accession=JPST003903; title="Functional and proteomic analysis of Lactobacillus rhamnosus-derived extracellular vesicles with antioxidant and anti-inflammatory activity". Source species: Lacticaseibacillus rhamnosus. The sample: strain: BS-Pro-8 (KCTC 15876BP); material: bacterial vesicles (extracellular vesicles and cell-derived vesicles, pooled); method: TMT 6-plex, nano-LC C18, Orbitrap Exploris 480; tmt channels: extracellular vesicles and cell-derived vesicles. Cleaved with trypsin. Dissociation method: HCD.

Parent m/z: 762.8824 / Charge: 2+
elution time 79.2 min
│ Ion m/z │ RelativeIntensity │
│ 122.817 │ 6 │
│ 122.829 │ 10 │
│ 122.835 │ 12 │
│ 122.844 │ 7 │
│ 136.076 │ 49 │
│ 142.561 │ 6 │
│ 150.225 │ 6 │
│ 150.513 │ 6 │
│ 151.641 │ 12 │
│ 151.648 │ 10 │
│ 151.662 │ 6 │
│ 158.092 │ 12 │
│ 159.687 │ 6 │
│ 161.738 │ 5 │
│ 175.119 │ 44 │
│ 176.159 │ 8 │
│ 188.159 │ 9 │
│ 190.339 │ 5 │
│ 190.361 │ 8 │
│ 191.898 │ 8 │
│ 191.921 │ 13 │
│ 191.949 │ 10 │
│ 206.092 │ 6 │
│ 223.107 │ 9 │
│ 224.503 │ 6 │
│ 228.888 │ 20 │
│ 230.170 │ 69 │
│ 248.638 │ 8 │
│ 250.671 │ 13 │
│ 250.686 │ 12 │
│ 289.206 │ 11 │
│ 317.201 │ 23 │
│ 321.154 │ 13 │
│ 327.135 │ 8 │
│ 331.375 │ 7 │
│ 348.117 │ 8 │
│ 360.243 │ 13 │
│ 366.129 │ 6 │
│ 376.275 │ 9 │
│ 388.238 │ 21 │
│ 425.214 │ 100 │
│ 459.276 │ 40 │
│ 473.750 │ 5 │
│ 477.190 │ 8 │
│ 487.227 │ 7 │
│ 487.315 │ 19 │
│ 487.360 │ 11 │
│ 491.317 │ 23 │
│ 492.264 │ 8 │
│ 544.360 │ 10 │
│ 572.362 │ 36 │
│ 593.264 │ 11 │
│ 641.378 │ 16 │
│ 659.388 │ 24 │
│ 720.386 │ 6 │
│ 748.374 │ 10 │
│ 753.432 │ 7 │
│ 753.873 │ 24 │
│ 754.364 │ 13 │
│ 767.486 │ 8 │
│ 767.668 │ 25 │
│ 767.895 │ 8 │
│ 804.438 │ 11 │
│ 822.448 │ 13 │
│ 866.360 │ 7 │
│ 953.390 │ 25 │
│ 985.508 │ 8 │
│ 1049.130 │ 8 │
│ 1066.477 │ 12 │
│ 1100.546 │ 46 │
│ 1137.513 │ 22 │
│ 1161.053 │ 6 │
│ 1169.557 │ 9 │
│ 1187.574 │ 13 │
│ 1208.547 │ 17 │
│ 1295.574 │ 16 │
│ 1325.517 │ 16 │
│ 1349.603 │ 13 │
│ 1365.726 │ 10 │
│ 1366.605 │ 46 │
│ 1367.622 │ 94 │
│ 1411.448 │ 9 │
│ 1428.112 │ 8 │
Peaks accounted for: Imm-Y (136.076) | y1-NH3 (158.092) | y1 (175.119) | tag ion (230.170) | a1 (289.206) | b1 (317.201) | y2-NH3 (321.154) | int. YY (327.135) | int. YDS-H2O (348.117) | a2 (360.243) | int. YDS (366.129) | b2 (388.238) | y3 (425.214) | b3 (459.276) | a4 (544.360) | b4 (572.362) | b5-H2O (641.378) | b5 (659.388) | precursor-H2O²⁺ (753.873) | precursor-NH3²⁺ (754.364) | b6-H2O (804.438) | b6 (822.448) | y6 (866.360) | y7 (953.390) | b7 (985.508) | y8 (1066.477) | b8 (1100.546) | y9 (1137.513) | b9-H2O (1169.557) | b9 (1187.574) | y10 (1208.547)
Proposed peptides:
- (+229.16)-SAAISYYDSYR (99%)
PTMs: a TMT 6/10/11-plex tag on the N-terminus
Precursor error: +2.8 ppm
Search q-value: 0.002
Observed mass: 1523.750 Da
Cleavage: one end was not made by the enzyme
Residues the ladder does not order: none